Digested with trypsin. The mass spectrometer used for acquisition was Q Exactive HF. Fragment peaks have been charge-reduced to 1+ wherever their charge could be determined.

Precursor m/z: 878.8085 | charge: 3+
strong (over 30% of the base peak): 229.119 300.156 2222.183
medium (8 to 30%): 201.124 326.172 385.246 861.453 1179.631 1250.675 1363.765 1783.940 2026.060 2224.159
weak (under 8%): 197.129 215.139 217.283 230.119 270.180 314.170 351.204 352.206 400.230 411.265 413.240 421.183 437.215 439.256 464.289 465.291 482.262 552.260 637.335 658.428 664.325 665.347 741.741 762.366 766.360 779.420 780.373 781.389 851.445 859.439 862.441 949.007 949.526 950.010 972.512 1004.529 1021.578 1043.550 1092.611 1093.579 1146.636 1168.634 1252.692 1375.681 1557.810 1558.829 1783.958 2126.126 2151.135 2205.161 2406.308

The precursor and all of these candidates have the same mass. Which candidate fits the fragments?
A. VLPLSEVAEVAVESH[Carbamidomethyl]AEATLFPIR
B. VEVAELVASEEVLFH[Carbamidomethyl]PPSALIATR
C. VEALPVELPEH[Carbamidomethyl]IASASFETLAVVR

C, that is, VEALPVELPEH[Carbamidomethyl]IASASFETLAVVR. b and y ions matched to peaks: 1 for A, 2 for B and 15 for C.

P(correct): 0.90
Interpreted peaks: 197.129 [PV internal]; 201.124 [a2]; 215.139 [TL internal]; 229.119 [b2]; 270.180 [AVV internal]; 300.156 [b3]; 314.170 [EAL internal]; 326.172 [PVE internal]; 385.246 [a4]; 413.240 [b4]; 421.183 [PEH[Carbamidomethyl] internal]; 437.215 [EH[Carbamidomethyl]I internal]; 439.256 [LPVE internal]; 658.428 [y6]; 665.347 [PVELPE internal]; 779.420 [y14^2]; 949.007 [y17^2]; 1004.529 [y9-17]; 1021.578 [y9]; 1092.611 [y10]; 1179.631 [y11]; 1250.675 [y12]; 1363.765 [y13]; 1783.940 [y16]; 2026.060 [y18]; 2205.161 [y20-17]; 2222.183 [y20]; 2406.308 [y22]